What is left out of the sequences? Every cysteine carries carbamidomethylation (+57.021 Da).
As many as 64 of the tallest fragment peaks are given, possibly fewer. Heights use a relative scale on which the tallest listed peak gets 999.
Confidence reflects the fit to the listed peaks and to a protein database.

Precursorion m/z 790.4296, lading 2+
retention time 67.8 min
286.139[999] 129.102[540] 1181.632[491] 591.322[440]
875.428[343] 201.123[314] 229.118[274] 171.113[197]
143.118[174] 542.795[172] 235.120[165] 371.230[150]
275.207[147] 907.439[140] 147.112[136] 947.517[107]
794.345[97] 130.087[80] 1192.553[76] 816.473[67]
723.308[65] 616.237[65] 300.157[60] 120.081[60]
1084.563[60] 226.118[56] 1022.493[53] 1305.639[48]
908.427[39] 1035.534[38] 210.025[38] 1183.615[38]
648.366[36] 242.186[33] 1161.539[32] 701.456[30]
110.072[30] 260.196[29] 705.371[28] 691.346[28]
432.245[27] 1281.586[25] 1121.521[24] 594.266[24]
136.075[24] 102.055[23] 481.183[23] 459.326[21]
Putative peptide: AVDIPHMDIEALKK
Est. probability: 0.99
Next best: n/a
Calculated mass: 1578.8440 Da
Mass error: +0.4 ppm
Explained intensity: 78%
Cleavages seen: 11 of 13
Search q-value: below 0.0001
Stretches of unproven order: A1-V2, I9-E10
Fragment ions: 147.112 is y1 | 275.207 is y2 | 459.326 is y4 | 701.456 is y6 | 816.473 is y7 | 947.517 is y8 | 1084.563 is y9 | 542.795 is y9^2 | 1181.632 is y10 | 591.322 is y10^2 | 705.371 is y12^2 | 171.113 is b2 | 286.139 is b3 | 1121.521 is b10 | 1192.553 is b11 | 1305.639 is b12 | 129.102 is y1-18 | 130.087 is y1-17 | 143.118 is a2 | 201.123 is internal-DI-28 | 229.118 is internal-DI | 235.120 is internal-PH | 242.186 is internal-LK | 481.183 is internal-PHMD | 594.266 is internal-PHMDI | 723.308 is internal-PHMDIE | 102.055 is imm E | 110.072 is imm H

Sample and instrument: The sample was obtained from Homo sapiens. Sample details: strain: U2OS; material: cells. Digestion was done with trypsin. Instrument: Q Exactive.